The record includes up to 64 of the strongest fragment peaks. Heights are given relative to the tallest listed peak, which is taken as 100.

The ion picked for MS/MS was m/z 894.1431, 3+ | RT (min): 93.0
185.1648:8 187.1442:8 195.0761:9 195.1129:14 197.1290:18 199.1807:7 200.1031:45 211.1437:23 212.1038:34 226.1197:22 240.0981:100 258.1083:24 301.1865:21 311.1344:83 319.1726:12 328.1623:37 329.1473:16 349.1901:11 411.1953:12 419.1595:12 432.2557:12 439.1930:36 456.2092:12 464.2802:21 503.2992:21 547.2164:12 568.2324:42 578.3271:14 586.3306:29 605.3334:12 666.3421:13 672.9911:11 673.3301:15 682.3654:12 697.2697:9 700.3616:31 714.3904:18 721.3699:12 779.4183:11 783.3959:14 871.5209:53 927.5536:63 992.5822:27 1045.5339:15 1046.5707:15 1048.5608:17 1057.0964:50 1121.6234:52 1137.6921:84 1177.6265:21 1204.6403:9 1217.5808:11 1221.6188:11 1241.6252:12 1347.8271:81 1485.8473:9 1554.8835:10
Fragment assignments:
200.1031,int(QA)
211.1437,int(PI)
212.1038,a2
240.0981,b2
258.1083,int(QE)
311.1344,b3
328.1623,int(QAQ)
329.1473,int(AQE)
439.1930,b4
456.2092,int(PSAAE)
464.2802,y9++
568.2324,b5
697.2697,b6
871.5209,y17++
927.5536,y9
992.5822,y19++
1057.0964,y20++
1121.6234,y21++
1137.6921,y11
1347.8271,y13
1554.8835,y15-NH3
Peptide matches:
- [Gln->pyro-Glu]-QQAQEEELGISHPIPLPSAAELLVK (0.90)
Modifications: cyclisation to pyroglutamate on the N-terminus; Precursor mass error: -1.7 ppm; Bond coverage: 9 of 24; Measured neutral mass: 2679.407 Da

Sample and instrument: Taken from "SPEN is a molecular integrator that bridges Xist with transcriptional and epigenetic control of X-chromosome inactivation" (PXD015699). Sample origin: Mus musculus. Sample details: material: nuclear extract; extract: GFP-trap immunoprecipitate. Proteins were subjected to digestion with trypsin. Tandem mass spectra were obtained on Q Exactive HF-X by means of HCD fragmentation.